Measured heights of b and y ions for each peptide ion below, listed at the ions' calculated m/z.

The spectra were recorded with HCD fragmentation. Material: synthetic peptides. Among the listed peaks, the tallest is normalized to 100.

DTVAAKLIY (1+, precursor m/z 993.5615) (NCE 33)
[182.081, 1%] "y(1)";
[217.082, 14%] "b(2)";
[295.165, 4%] "y(2)";
[316.150, 50%] "b(3)";
[387.187, 97%] "b(4)";
[458.225, 66%] "b(5)";
[536.344, 16%] "y(4)";
[586.320, 16%] "b(6)";
[607.381, 5%] "y(5)";
[678.419, 2%] "y(6)";
[699.404, 100%] "b(7)";
[812.488, 19%] "b(8)"

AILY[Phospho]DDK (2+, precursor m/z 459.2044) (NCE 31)
[147.113, 7%] "y(1)";
[185.128, 20%] "b(2)";
[262.140, 24%] "y(2)";
[367.144, 5%] "y(5)^2";
[377.167, 17%] "y(3)";
[423.686, 1%] "y(6)^2";
[620.196, 35%] "y(4)";
[733.280, 100%] "y(5)";
[846.365, 4%] "y(6)"

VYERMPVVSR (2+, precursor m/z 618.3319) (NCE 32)
[175.119, 100%] "y(1)";
[262.151, 7%] "y(2)";
[263.139, 17%] "b(2)";
[361.219, 14%] "y(3)";
[422.745, 51%] "y(7)^2";
[487.266, 9%] "y(8)^2";
[548.283, 27%] "b(4)";
[557.341, 51%] "y(5)";
[568.798, 10%] "y(9)^2";
[679.323, 13%] "b(5)";
[688.381, 30%] "y(6)";
[875.444, 34%] "b(7)";
[974.513, 37%] "b(8)";
[1061.545, 27%] "b(9)"

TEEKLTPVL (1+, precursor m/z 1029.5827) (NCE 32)
[231.098, 22%] "b(2)";
[360.140, 27%] "b(3)";
[429.271, 12%] "y(4)";
[488.235, 28%] "b(4)";
[601.319, 70%] "b(5)";
[702.367, 100%] "b(6)";
[898.488, 10%] "b(8)"

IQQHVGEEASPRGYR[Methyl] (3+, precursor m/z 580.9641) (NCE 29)
[189.135, 4%] "y(1)";
[242.150, 35%] "b(2)";
[331.690, 2%] "y(5)^2";
[370.208, 9%] "b(3)";
[410.725, 27%] "y(7)^2";
[461.225, 1%] "b(8)^2";
[475.246, 13%] "y(8)^2";
[507.267, 9%] "b(4)";
[539.767, 4%] "y(9)^2";
[540.259, 2%] "b(10)^2";
[568.278, 93%] "y(10)^2";
[606.336, 11%] "b(5)";
[617.812, 70%] "y(11)^2";
[686.342, 96%] "y(12)^2";
[750.371, 100%] "y(13)^2";
[921.442, 2%] "b(8)"

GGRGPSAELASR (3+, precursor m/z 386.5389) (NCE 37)
[164.590, 2%] "b(4)^2";
[175.119, 50%] "y(1)";
[213.116, 1%] "b(5)^2";
[223.640, 1%] "y(4)^2";
[256.632, 1%] "b(6)^2";
[262.151, 32%] "y(2)";
[271.151, 24%] "b(3)";
[328.173, 21%] "b(4)";
[333.188, 100%] "y(3)";
[425.226, 2%] "b(5)";
[446.272, 69%] "y(4)";
[512.258, 19%] "b(6)";
[575.315, 21%] "y(5)";
[583.295, 24%] "b(7)";
[646.352, 5%] "y(6)";
[712.337, 20%] "b(8)";
[733.384, 2%] "y(7)"

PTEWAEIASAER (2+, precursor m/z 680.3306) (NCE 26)
[175.119, 15%] "y(1)";
[199.108, 60%] "b(2)";
[304.162, 5%] "y(2)";
[328.150, 83%] "b(3)";
[375.199, 11%] "y(3)";
[462.231, 41%] "y(4)";
[514.230, 39%] "b(4)";
[516.759, 6%] "y(9)^2";
[533.268, 73%] "y(5)";
[581.280, 3%] "y(10)^2";
[585.267, 32%] "b(5)";
[631.804, 5%] "y(11)^2";
[646.352, 57%] "y(6)";
[714.309, 27%] "b(6)";
[775.394, 78%] "y(7)";
[827.393, 13%] "b(7)";
[846.432, 100%] "y(8)";
[898.430, 8%] "b(8)";
[985.463, 1%] "b(9)";
[1032.511, 72%] "y(9)";
[1161.553, 59%] "y(10)";
[1185.542, 2%] "b(11)";
[1262.601, 31%] "y(11)"

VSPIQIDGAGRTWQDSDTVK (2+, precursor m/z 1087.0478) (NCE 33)
[147.113, 18%] "y(1)";
[246.181, 7%] "y(2)";
[347.229, 26%] "y(3)";
[397.245, 5%] "b(4)";
[462.256, 5%] "y(4)";
[525.303, 7%] "b(5)";
[549.288, 23%] "y(5)";
[664.315, 5%] "y(6)";
[710.844, 18%] "y(13)^2";
[753.414, 5%] "b(7)";
[824.900, 4%] "y(15)^2";
[964.461, 7%] "b(18)^2";
[993.998, 100%] "y(18)^2";
[1037.514, 19%] "y(19)^2";
[1292.623, 7%] "y(11)";
[1420.682, 30%] "y(13)";
[1535.708, 18%] "y(14)";
[1624.808, 18%] "b(15)";
[1648.792, 8%] "y(15)"

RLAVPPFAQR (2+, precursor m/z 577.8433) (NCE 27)
[175.119, 100%] "y(1)";
[440.298, 100%] "b(4)";
[715.389, 100%] "y(6)";
[980.568, 100%] "b(9)";
[998.578, 100%] "y(9)"